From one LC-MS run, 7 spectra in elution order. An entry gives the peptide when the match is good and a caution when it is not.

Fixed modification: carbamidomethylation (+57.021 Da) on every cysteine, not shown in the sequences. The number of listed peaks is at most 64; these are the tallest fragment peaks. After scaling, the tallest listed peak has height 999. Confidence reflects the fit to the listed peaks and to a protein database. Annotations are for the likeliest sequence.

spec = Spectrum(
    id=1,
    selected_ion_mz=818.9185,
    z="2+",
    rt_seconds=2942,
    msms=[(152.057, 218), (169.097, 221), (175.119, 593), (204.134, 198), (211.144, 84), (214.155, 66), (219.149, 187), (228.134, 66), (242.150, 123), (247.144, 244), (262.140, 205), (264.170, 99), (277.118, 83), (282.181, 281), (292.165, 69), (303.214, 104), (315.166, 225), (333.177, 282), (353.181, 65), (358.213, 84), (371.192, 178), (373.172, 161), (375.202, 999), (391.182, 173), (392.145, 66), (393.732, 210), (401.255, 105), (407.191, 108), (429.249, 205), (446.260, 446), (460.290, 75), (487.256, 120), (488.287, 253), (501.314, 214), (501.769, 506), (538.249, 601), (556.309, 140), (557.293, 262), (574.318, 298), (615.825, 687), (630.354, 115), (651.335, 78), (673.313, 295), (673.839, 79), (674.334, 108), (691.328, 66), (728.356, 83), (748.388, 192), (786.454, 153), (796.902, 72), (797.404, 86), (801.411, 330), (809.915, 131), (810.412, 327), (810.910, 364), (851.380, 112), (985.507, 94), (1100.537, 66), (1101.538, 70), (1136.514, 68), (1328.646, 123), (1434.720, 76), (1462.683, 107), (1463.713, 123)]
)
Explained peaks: y1+ (175.12), a2+ (264.17), b2+ (292.17), y7++ (393.73), b3+ (407.19), y5+ (501.31), y9++ (501.77), y11++ (615.83), y6+ (630.35), y7+ (786.45), precursor-H2O++ (809.92), precursor-NH3++ (810.41), precursor-NH3++ isotope (810.91), b7+ (851.38), y9-NH3+ (985.51), y10-NH3+ (1100.54), y10-NH3+ isotope (1101.54), b9+ (1136.51), y12-NH3+ (1328.65)
Possible peptides:
  YKDLDTDREGGVIR 0.99

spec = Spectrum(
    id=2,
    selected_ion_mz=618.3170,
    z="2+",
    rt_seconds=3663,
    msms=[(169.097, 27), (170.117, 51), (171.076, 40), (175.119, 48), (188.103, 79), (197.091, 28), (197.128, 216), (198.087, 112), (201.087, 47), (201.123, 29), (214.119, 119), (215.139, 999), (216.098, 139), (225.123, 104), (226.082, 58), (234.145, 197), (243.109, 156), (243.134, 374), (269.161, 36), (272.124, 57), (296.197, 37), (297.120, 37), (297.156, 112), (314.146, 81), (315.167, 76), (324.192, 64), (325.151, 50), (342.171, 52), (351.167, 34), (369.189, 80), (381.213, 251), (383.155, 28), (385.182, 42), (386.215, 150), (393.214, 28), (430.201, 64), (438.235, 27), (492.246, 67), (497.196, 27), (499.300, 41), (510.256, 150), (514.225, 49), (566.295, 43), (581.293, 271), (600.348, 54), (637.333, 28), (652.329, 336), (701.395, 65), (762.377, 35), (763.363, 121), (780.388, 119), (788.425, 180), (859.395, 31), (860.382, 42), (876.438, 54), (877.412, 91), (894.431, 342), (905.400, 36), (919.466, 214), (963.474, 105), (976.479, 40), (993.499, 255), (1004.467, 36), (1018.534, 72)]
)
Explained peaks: internal AE (201.09), internal VN (214.12), a2+ (215.14), b2-H2O+ (225.12), y2+ (234.15), internal NQ (243.11), b2+ (243.13), internal AAE (272.12), internal NQA (314.15), b3-H2O+ (324.19), y3+ (381.21), internal NQAA (385.18), b4-H2O+ (438.24), y4-H2O+ (492.25), y4+ (510.26), b5-H2O+ (566.30), y5+ (581.29), b6-H2O+ (637.33), y6+ (652.33), y7-H2O+ (762.38), y7-NH3+ (763.36), y7+ (780.39), y8-NH3+ (877.41), y8+ (894.43), y9-NH3+ (976.48), y9+ (993.50)
Possible peptides:
  EIVNQAAEFSK 0.99

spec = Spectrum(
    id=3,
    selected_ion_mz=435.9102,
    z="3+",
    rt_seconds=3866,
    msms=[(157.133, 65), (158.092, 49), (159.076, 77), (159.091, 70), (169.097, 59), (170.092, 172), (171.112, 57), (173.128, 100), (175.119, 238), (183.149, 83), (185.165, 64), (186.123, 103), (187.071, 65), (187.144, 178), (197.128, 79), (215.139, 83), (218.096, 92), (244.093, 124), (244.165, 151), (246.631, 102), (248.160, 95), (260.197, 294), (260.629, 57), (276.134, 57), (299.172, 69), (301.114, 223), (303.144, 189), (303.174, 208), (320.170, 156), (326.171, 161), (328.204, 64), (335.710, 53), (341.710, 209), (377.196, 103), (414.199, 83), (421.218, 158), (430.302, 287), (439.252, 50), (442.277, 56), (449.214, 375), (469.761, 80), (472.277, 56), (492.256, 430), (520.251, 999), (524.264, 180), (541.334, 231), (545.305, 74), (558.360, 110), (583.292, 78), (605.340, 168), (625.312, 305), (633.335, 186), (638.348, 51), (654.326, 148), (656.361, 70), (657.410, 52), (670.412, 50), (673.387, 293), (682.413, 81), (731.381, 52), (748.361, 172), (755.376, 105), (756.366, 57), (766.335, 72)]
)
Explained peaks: internal GL (171.11), y3++ (187.14), internal DQ (244.09), y2+ (260.20), b4++ (260.63), internal QGL (299.17), internal DQG (301.11), b2-NH3+ (303.14), b2+ (320.17), internal IDQG (414.20), a3+ (421.22), y4+ (430.30), b3+ (449.21), a4+ (492.26), b4+ (520.25), y5-NH3+ (541.33), y5+ (558.36), a5+ (605.34), b5+ (633.34), y6-NH3+ (656.36), y6+ (673.39), b6+ (748.36)
Possible peptides:
  YREAIDQGLLK 0.99

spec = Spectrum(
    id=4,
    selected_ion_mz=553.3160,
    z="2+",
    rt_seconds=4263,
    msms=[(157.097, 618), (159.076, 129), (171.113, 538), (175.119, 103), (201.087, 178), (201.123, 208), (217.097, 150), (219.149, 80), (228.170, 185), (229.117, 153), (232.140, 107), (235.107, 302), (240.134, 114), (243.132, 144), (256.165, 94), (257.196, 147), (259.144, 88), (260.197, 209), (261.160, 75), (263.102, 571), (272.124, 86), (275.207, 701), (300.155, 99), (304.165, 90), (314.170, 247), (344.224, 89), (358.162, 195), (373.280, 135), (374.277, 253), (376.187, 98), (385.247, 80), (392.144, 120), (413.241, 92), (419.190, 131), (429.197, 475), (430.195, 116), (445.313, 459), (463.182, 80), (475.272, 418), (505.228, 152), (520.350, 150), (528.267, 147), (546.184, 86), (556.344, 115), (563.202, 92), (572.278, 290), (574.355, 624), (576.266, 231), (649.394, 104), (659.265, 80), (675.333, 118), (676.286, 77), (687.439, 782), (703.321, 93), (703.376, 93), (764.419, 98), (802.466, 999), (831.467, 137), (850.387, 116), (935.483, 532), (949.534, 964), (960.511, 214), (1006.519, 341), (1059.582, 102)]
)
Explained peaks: b2+ (157.10), internal EA (201.09), internal DI-CO (201.12), internal VK (228.17), internal DI (229.12), internal FD-CO (235.11), internal IE (243.13), y2-H2O+ (257.20), internal FD (263.10), y2+ (275.21), internal EAV (300.16), b3+ (304.17), internal IEA (314.17), y6++ (344.22), internal DIE (358.16), y3+ (374.28), internal FDI (376.19), internal IEAV (413.24), b4+ (419.19), internal DIEA (429.20), y4+ (445.31), y8++ (475.27), internal FDIE (505.23), y5-H2O+ (556.34), y5+ (574.36), y6+ (687.44), y7+ (802.47), y8+ (949.53)
Possible peptides:
  GVFDIEAVKK 0.99
Likely also present: VAGNDEFIIK (2+, m/z 553.30): b2+ (171.11), y2+ (260.20), y3+ (373.28), y4+ (520.35), y5+ (649.39), y6+ (764.42), y8+ (935.48), y9+ (1006.52)

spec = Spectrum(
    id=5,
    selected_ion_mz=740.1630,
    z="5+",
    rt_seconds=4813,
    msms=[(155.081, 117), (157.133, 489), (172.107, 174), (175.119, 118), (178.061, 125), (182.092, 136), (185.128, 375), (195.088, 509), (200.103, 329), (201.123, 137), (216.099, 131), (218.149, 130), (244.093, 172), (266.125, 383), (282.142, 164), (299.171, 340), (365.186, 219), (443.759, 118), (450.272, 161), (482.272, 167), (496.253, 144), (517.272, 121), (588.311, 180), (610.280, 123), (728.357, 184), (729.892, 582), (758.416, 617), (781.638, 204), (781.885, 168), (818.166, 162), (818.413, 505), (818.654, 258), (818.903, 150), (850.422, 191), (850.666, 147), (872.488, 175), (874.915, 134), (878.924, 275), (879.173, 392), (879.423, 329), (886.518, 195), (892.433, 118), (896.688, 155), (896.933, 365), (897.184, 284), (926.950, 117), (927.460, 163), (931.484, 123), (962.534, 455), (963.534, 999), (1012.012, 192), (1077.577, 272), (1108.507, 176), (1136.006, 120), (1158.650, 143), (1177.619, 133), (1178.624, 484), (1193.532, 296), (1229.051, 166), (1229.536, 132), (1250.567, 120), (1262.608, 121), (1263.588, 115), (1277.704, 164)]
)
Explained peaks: a2+ (157.13), b2+ (185.13), y2-NH3+ (201.12), y2+ (218.15), b3-H2O+ (282.14), y9++ (443.76), y5+ (517.27), y6+ (588.31), y8+ (758.42), y9+ (886.52), y17-NH3++ (892.43)
Possible peptides:
  LADQFGSRPGAVTNRYYEQDDADLQKGLAANNAK 0.60

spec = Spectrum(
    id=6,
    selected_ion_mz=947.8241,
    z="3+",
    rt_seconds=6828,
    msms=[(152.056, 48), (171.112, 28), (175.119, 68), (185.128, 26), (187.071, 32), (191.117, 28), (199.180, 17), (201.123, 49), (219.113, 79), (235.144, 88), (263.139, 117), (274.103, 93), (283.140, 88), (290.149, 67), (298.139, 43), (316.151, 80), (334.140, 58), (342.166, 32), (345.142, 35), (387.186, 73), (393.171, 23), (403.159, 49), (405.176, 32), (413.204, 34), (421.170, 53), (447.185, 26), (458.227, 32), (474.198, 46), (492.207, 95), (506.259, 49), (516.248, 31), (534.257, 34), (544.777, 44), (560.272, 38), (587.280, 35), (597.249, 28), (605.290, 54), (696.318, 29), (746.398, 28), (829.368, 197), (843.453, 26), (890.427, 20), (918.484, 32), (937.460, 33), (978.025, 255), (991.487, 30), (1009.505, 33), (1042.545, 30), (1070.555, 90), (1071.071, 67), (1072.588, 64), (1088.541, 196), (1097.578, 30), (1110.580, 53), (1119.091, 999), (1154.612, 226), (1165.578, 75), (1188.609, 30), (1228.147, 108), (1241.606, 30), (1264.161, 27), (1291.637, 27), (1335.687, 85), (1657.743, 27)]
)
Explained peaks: internal GI (171.11), y1+ (175.12), internal AI (185.13), internal DA (187.07), internal AF-CO (191.12), b2+ (201.12), internal AF (219.11), internal SDA (274.10), internal PGQ (283.14), internal AFA (290.15), b3-H2O+ (298.14), b3+ (316.15), internal DAF (334.14), b4+ (387.19), internal DAFA (405.18), internal SDAF (421.17), a5+ (506.26), b5-H2O+ (516.25), b5+ (534.26), b6-H2O+ (587.28), b6+ (605.29), y16++ (843.45), y19++ (978.03), y21++ (1070.56), y10+ (1072.59), y22-NH3++ (1110.58), y22++ (1119.09), y23++ (1154.61), y24++ (1228.15)
Possible peptides:
  LSDAFAPGQPATTGAIRDAAQTGILGWR 0.90

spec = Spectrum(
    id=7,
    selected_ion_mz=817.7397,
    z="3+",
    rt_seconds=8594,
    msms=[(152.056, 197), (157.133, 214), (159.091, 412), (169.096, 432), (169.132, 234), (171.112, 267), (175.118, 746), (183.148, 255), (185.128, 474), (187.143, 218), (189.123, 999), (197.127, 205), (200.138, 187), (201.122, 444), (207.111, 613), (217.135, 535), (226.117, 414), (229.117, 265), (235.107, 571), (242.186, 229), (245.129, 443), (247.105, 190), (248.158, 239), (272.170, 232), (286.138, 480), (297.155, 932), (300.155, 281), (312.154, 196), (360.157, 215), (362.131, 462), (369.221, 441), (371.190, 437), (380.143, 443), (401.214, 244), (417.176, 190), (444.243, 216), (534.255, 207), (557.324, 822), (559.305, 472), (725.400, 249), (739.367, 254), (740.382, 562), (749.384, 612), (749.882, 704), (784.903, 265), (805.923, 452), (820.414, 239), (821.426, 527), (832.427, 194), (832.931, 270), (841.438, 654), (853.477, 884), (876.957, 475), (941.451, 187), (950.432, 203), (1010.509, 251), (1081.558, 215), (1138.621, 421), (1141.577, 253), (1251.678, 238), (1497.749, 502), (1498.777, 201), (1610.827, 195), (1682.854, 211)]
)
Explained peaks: b3-H2O++ (169.13), y2-H2O+ (171.11), y2+ (189.12), b2+ (242.19), internal LDG (286.14), internal PAQ (297.16), internal DLA (300.16), internal LMD (360.16), internal YTD-H2O (362.13), internal DLAA (371.19), internal YTD (380.14), y4-H2O+ (417.18), internal KLSD (444.24), b5+ (557.32), b14-H2O++ (740.38), b14++ (749.38), b14++ isotope (749.88), b15++ (805.92), b16-H2O++ (832.43), b16-NH3++ (832.93), b16++ (841.44), b8+ (853.48), b17++ (876.96), b11+ (1138.62), b12+ (1251.68), b14+ (1497.75), b15+ (1610.83)
Possible peptides:
  IKLSDPAQLDGLMDLAAYTDMIG 0.90

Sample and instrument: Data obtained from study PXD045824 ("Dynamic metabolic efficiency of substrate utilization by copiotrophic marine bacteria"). Species in the dataset: Alteromonas macleodii and Ruegeria pomeroyi DSS-3. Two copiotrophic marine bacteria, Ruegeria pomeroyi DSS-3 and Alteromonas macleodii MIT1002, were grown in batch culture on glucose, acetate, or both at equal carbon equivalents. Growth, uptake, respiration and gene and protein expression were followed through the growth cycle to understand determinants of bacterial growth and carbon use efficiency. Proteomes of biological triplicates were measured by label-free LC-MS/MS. The proteins were cleaved with trypsin. The experiment used Orbitrap Fusion as its mass spectrometer.